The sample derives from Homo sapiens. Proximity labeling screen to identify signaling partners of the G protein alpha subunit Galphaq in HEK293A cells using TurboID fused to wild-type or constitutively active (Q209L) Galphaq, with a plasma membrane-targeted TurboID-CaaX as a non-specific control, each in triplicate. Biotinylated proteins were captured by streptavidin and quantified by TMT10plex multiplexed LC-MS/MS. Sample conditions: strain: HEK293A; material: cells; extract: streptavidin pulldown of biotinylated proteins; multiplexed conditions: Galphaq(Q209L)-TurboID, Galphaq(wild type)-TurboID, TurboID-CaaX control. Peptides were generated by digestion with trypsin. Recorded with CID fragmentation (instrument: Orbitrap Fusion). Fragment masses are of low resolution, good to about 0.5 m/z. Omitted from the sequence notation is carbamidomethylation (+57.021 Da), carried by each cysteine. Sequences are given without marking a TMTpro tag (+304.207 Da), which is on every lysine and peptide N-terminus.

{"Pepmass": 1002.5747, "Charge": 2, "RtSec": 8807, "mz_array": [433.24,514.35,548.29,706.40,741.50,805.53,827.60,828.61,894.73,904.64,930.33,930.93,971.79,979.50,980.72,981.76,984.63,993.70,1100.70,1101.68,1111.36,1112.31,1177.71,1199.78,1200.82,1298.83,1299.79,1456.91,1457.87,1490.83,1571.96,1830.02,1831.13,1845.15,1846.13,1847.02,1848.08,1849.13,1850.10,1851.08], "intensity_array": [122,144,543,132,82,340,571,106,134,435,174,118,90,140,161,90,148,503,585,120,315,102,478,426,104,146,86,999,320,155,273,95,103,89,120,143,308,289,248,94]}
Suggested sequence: QN[Deamidated]GTVVGTDIAELLLR (very high)
PTMs: deamidation on N2; Molecular formula: C81[13C]7H151N21[15N]2O29; Calculated monoisotopic mass: 2003.1224 Da; Mass error: +6.2 ppm; Explained intensity: 70%; Source protein: Protein transport protein Sec16A (SEC16A, O15027); Residues: 1547-1562; Taxon: Homo sapiens; Neutral mass: 2003.135 Da; Order not shown by the fragments: G3-T4, G7-D9, I10-E12
Assignments: y14 (1456.91), y10 (1100.70), y7 (827.60), b2 (548.29), prec-H2O++ (993.70), b9 (1177.71), b6 (904.64), y11 (1199.78), b5 (805.53), y14 isotope (1457.87), y15 (1571.96), b12 (1490.83), y12 (1298.83), y4 (514.35), b4 (706.40), b1 (433.24), y10 isotope (1101.68), y7 isotope (828.61), y11 isotope (1200.82), b15 isotope (1831.13), b15 (1830.02), y12 isotope (1299.79)